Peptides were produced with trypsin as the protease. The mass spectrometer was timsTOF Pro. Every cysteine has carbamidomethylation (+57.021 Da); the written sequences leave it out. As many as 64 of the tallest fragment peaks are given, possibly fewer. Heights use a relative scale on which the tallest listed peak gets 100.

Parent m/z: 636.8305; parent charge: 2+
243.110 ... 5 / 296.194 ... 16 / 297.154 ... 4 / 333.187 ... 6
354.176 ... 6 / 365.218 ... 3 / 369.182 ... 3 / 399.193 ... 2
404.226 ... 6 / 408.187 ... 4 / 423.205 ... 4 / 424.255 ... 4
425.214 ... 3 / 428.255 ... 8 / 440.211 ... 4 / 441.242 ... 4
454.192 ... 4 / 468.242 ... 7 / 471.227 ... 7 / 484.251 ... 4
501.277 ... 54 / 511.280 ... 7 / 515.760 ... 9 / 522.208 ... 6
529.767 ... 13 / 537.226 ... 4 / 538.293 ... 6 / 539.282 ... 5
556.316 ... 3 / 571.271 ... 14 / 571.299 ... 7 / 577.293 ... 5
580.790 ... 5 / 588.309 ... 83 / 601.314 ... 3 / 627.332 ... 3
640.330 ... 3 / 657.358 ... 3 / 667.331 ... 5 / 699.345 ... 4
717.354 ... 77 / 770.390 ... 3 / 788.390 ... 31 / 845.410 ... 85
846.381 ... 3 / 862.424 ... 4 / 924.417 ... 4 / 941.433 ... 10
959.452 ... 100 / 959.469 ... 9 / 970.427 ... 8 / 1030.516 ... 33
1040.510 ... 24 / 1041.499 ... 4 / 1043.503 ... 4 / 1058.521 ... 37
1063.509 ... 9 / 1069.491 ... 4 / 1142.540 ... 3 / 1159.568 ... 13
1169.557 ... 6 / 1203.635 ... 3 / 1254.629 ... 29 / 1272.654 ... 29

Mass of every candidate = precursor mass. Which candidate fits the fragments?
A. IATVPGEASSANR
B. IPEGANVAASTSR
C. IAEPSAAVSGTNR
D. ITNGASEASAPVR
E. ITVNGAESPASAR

Option E: ITVNGAESPASAR. Counting the matched b and y ions gives 1 for A, 2 for B, 3 for C, 3 for D and 14 for E.

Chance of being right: 99%
Ions assigned:
mz,ion
243.110,int(NGA)
296.194,b(3)-18
333.187,y(3)
404.226,y(4)
423.205,y(9)(2+)
428.255,b(4)
468.242,b(5)-17
471.227,y(10)-18(2+)
484.251,y(5)-17
501.277,y(5)
529.767,y(11)(2+)
538.293,b(6)-18
539.282,b(6)-17
556.316,b(6)
588.309,y(6)
699.345,y(7)-18
717.354,y(7)
788.390,y(8)
845.410,y(9)
941.433,y(10)-18
959.452,y(10)
1040.510,y(11)-18
1041.499,y(11)-17
1058.521,y(11)
1142.540,y(12)-17
1159.568,y(12)
1272.654,precursor